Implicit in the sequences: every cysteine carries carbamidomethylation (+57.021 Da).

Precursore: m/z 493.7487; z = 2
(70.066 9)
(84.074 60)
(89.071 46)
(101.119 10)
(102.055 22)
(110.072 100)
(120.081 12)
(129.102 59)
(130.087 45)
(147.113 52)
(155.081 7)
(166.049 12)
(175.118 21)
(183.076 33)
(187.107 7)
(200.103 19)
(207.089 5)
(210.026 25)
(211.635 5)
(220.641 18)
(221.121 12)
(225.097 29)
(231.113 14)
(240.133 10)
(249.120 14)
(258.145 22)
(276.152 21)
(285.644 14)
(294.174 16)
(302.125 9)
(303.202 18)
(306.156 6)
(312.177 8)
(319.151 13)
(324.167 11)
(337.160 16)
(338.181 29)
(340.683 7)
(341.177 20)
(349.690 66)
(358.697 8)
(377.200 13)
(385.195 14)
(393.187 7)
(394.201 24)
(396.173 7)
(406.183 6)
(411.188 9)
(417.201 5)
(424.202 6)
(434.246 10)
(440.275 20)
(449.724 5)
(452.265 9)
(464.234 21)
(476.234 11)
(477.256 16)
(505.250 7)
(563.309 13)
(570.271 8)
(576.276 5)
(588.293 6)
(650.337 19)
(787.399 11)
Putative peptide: AQHSVSTEK (99%)
Molecular formula: C40H67N13O16
Calculated monoisotopic mass: 985.4829 Da
Precursor mass error: -0.0 ppm
Backbone bonds with an ion: 7 of 8
Order not fixed by the main ion series: A1-Q2
Ion assignments: imm E (102.055) | imm H (110.072) | y1-H2O+ (129.102) | y1-NH3+ (130.087) | y1+ (147.113) | b2-NH3+ (183.076) | b2+ (200.103) | y2-H2O+ (258.145) | y2+ (276.152) | int(HSV-H2O) (306.156) | b3-H2O+ (319.151) | int(HSV) (324.167) | b3+ (337.160) | y3+ (377.200) | y7-H2O++ (385.195) | y7++ (394.201) | b4-H2O+ (406.183) | int(VSTE) (417.201) | b4+ (424.202) | y8-NH3++ (449.724) | y4+ (464.234) | b5-H2O+ (505.250) | y5+ (563.309) | y6+ (650.337) | y7+ (787.399)

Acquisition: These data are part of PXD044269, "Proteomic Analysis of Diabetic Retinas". Species of origin: Mus musculus. Sample conditions: strain: C57BL/6J; material: retina; extract: global proteome (no glycan enrichment). Digestion: trypsin. Data acquired on LTQ Orbitrap Velos.